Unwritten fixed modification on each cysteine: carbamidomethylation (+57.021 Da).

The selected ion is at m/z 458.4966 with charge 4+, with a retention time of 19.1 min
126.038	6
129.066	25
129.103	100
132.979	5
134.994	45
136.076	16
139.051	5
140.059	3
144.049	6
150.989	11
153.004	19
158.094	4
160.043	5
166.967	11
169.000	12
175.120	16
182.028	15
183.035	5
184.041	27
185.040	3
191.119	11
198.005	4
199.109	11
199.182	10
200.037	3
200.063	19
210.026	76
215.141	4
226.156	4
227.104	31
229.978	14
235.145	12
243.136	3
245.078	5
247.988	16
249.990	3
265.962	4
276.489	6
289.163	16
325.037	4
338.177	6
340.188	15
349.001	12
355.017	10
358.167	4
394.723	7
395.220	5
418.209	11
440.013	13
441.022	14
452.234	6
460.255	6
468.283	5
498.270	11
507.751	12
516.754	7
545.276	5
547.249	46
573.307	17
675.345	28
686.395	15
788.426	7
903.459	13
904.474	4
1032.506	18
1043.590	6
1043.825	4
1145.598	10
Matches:
#1 AFKPEIIEDLKEENR - secure, 99%
Monoisotopic mass: 1829.9523 Da; Matched intensity: 29%; Bond coverage: 10 of 14; Measured neutral mass: 1829.957 Da; Order not fixed by the main ion series: A1-E5
Fragment matches:
175.12 → y1+
289.16 → y2+
418.21 → y3+
547.25 → y4+
675.35 → y5+
338.18 → y5++
788.43 → y6+
394.72 → y6++
903.46 → y7+
452.23 → y7++
1032.51 → y8+
516.75 → y8++
1145.60 → y9+
573.31 → b5+
686.40 → b6+
158.09 → y1-NH3+
507.75 → y8-H2O++
191.12 → a2+
340.19 → internal PEI
468.28 → internal KPEI

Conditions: Peptides were generated by digestion with trypsin. Tandem mass spectra were obtained on Q Exactive HF by means of HCD fragmentation.